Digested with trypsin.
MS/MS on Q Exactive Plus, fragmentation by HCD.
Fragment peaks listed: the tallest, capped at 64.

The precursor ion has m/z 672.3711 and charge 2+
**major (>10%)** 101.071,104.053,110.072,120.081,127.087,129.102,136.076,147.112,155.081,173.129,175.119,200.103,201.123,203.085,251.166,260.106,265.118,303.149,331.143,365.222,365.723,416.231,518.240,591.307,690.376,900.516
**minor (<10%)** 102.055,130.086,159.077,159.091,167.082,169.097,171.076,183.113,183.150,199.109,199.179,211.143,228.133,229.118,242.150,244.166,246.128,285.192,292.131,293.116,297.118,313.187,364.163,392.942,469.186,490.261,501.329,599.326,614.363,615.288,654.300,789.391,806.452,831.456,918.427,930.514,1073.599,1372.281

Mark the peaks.
101.071  imm. Q
104.053  imm. M
129.102  y1-H2O
130.086  y1-NH3
147.112  y1
200.103  int(AGA)
203.085  b2
242.150  int(GAI)
260.106  b3
303.149  a4
313.187  int(AGAI)
331.143  b4
490.261  y5
591.307  y6
690.376  y7
900.516  y9

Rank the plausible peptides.
MAGAIPLVTAGSQK (99%)

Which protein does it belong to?
Quinone oxidoreductase PIG3 (TP53I3, Q53FA7), residues 163 to 176.

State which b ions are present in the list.
b2, b3 and b4.